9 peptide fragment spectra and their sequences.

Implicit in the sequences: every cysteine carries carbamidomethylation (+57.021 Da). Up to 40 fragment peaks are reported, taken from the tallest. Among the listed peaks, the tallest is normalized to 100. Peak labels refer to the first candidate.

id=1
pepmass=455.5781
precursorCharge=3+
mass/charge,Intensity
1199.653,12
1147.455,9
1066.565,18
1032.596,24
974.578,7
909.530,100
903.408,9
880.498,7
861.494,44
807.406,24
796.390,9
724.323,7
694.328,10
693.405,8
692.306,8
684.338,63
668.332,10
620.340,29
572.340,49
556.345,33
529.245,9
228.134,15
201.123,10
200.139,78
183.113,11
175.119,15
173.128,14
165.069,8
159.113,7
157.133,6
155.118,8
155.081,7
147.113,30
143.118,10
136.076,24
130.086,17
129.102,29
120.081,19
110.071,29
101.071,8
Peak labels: {"147.113": "y1 +K", "556.345": "y5", "693.405": "y6 +H", "861.494": "y8 +PA", "974.578": "y9 +L", "129.102": "y1-18", "130.086": "y1-17", "1199.653": "y11-17", "101.071": "imm. Q", "110.071": "imm. H"}
Top hit: M(ox)QNLPAHPQALK selected as M+1
P(correct): 90%
Runners-up: none
Cleavages seen: 5 of 11
Measured neutral mass: 1363.712 Da (M+1 peak)
Stretches of unproven order: M1-N3, P5-A6, P8-L11

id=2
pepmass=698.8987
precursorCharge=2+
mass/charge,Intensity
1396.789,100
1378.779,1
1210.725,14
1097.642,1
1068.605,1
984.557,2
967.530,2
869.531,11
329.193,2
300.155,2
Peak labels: {"329.193": "y3 +PGR", "869.531": "y8", "984.557": "y9 +D", "1097.642": "y10 +L", "1210.725": "y11 +I", "300.155": "b3 +ADI", "1068.605": "b10", "967.530": "y9-17", "1396.789": "prec"}
Top hit: ADILDSALLRPGR
P(correct): 90%
Runners-up: none
Precursor error: -0.4 ppm
Cleavages seen: 5 of 12
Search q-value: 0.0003
Measured neutral mass: 1395.783 Da
Stretches of unproven order: A1-D2, S6-R10, P11-R13

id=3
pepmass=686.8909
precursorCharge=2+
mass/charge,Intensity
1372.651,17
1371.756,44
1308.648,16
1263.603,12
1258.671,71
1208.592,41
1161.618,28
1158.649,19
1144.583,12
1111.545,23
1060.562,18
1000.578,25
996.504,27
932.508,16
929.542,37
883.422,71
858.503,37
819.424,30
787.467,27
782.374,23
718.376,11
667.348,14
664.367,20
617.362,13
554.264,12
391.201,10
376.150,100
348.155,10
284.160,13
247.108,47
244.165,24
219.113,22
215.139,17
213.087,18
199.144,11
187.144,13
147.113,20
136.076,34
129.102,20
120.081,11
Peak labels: {"147.113": "y1 +K", "617.362": "y7", "787.467": "y9 +VA", "858.503": "y10 +A", "929.542": "y11 +A", "1000.578": "y12 +A", "1158.649": "y14 +SA", "215.139": "b2 +LT", "129.102": "y1-18", "284.160": "b3-18", "187.144": "a2"}
Top hit: LTSAAAAVAAAASVAK
P(correct): 90%
Runners-up: none
Precursor error: -3.6 ppm
Cleavages seen: 7 of 15
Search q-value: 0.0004
Measured neutral mass: 1371.767 Da
Stretches of unproven order: L1-T2, S3-A4, V8-A9, A10-A15

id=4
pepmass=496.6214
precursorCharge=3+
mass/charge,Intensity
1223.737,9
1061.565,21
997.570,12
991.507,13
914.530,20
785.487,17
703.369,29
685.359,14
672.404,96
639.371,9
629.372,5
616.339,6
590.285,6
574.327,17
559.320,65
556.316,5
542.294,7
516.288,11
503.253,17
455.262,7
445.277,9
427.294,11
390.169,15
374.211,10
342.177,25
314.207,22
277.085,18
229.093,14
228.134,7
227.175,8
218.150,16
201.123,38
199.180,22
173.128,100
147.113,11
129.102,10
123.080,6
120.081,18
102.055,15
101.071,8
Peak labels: {"147.113": "y1 +K", "218.150": "y2 +A", "445.277": "y4 +NI", "559.320": "y5 +N", "672.404": "y6 +I", "785.487": "y7 +L", "914.530": "y8 +E", "1061.565": "y9 +M(ox)", "201.123": "b2 +TV", "314.207": "b3 +L", "427.294": "b4 +I", "574.327": "b5 +M(ox)", "703.369": "b6 +E", "129.102": "y1-18", "542.294": "y5-17", "997.570": "y9-64", "1223.737": "y11-64", "556.316": "b5-18", "639.371": "b6-64", "685.359": "b6-18", "173.128": "a2", "199.180": "LI-28 internal", "227.175": "LI internal", "228.134": "IN internal", "229.093": "NN internal", "277.085": "M(ox)E internal", "342.177": "INN internal", "374.211": "LIM(ox) internal", "390.169": "IM(ox)E internal", "455.262": "LINN internal", "503.253": "LIM(ox)E internal", "102.055": "imm. E"}
Top hit: TVLIM(ox)ELINNIAK
P(correct): 99%
Runners-up: none
Precursor error: -0.4 ppm
Cleavages seen: 10 of 12
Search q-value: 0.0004
Measured neutral mass: 1486.842 Da
Stretches of unproven order: T1-V2, N10-I11

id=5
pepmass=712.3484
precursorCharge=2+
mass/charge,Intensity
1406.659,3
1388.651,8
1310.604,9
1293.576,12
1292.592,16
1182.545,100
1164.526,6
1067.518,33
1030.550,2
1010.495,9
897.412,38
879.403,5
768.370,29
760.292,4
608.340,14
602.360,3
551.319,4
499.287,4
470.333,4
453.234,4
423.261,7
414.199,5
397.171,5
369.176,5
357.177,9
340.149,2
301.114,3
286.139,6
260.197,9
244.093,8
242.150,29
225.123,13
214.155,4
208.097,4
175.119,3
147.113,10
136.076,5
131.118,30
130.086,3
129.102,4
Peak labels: {"147.113": "y1 +K", "260.197": "y2 +L", "423.261": "y3 +Y", "551.319": "y5 +GA", "608.340": "y6 +G", "768.370": "y7 +C", "897.412": "y8 +E", "1010.495": "y9 +L", "1067.518": "y10 +G", "1182.545": "y11 +D", "1310.604": "y12 +Q", "242.150": "b2 +LQ", "357.177": "b3 +D", "414.199": "b4 +G", "129.102": "y1-18", "130.086": "y1-17", "879.403": "y8-18", "1164.526": "y11-18", "1292.592": "y12-18", "1293.576": "y12-17", "225.123": "b2-17", "340.149": "b3-17", "397.171": "b4-17", "214.155": "a2", "244.093": "QD internal", "286.139": "DGL internal", "301.114": "QDG internal", "136.076": "imm. Y"}
Top hit: LQDGLECGGAYLK
P(correct): 99%
Runners-up: none
Precursor error: +0.7 ppm
Cleavages seen: 11 of 12
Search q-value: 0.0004
Measured neutral mass: 1422.682 Da
Stretches of unproven order: G9-A10

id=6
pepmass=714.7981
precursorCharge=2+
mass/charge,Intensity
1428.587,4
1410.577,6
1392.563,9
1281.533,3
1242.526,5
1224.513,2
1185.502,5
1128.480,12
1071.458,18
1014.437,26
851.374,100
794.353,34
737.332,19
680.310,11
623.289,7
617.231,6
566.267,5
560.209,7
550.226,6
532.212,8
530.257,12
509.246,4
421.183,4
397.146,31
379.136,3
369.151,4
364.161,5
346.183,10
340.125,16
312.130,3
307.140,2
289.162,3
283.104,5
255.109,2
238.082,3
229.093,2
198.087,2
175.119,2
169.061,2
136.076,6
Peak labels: {"175.119": "y1 +R", "289.162": "y3 +GG", "346.183": "y4 +G", "509.246": "y5 +Y", "566.267": "y6 +G", "623.289": "y7 +G", "680.310": "y8 +G", "737.332": "y9 +G", "794.353": "y10 +G", "851.374": "y11 +G", "1014.437": "y12 +Y", "1071.458": "y13 +G", "1128.480": "y14 +G", "1185.502": "y15 +G", "1242.526": "y16 +G", "169.061": "b2-18", "283.104": "b4-18", "340.125": "b5-18", "397.146": "b6-18", "560.209": "b7-18", "617.231": "b8-18", "1428.587": "prec", "229.093": "GGGG internal", "136.076": "imm. Y"}
Top hit: EGGGGGYGGGGGGYGGGR
P(correct): 99%
Runners-up: none
Precursor error: +0.2 ppm
Cleavages seen: 15 of 17
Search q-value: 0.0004
Measured neutral mass: 1427.582 Da
Stretches of unproven order: E1-G2

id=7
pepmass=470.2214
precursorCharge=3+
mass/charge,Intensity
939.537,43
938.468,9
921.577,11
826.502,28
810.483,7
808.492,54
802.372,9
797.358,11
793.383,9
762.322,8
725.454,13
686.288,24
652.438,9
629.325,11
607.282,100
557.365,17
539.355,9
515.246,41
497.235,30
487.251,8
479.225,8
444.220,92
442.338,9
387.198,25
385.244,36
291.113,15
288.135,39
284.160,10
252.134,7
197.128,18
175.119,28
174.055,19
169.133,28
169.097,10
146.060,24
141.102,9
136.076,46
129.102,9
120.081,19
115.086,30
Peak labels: {"175.119": "y1 +R", "387.198": "y3 +PD", "444.220": "y4 +G", "607.282": "y5 +Y", "802.372": "b8", "136.076": "imm. Y"}
Top hit: TVSSGSPWYGPDR
P(correct): 90%
Runners-up: none
Precursor error: +0.3 ppm
Cleavages seen: 4 of 12
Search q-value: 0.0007
Measured neutral mass: 1407.642 Da
Stretches of unproven order: T1-W8, P11-D12

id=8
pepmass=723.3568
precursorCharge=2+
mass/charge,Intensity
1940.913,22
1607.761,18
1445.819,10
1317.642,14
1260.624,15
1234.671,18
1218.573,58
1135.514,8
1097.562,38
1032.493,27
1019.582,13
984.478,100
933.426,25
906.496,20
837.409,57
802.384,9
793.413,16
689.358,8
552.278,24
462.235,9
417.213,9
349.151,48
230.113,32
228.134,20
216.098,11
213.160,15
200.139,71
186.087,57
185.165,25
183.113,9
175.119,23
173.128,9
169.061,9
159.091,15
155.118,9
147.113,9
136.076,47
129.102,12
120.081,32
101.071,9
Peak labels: {"175.119": "y1 +R", "552.278": "y4 +YVD", "837.409": "y7 +LGD", "984.478": "y8 +F", "1097.562": "y9 +L", "1260.624": "y10 +Y", "186.087": "b2 +AN", "349.151": "b3 +Y", "462.235": "b4 +L", "169.061": "b2-17", "120.081": "imm. F", "136.076": "imm. Y"}
Top hit: ANYLFLGDYVDR
P(correct): 99%
Runners-up: none
Precursor error: +0.3 ppm
Cleavages seen: 6 of 11
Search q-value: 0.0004
Measured neutral mass: 1444.699 Da
Stretches of unproven order: A1-N2, L6-D8, Y9-D11

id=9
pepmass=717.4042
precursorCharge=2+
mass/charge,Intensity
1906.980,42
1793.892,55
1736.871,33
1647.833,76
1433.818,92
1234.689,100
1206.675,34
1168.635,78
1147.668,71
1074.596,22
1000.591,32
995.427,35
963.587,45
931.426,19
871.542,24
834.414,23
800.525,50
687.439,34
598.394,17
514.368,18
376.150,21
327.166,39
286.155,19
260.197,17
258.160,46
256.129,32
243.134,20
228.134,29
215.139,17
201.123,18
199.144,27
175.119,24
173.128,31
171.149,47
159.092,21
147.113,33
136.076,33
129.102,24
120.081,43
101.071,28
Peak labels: {"147.113": "y1 +K", "260.197": "y2 +L", "687.439": "y6", "800.525": "y7 +L", "963.587": "y8 +Y", "1206.675": "y10 +DQ", "228.134": "b2 +IN", "129.102": "y1-18", "101.071": "imm. Q", "136.076": "imm. Y"}
Top hit: INDQYLTNVLLK
P(correct): 99%
Runners-up: none
Precursor error: +0.9 ppm
Cleavages seen: 6 of 11
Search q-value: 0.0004
Measured neutral mass: 1432.794 Da
Stretches of unproven order: I1-N2, D3-Q4, T7-L10

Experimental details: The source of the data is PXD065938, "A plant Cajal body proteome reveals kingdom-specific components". The sample was sourced from Nicotiana benthamiana. Digested with trypsin. These are deconvoluted peaks, so an ion of higher charge, the precursor included, can appear at its 1+ m/z.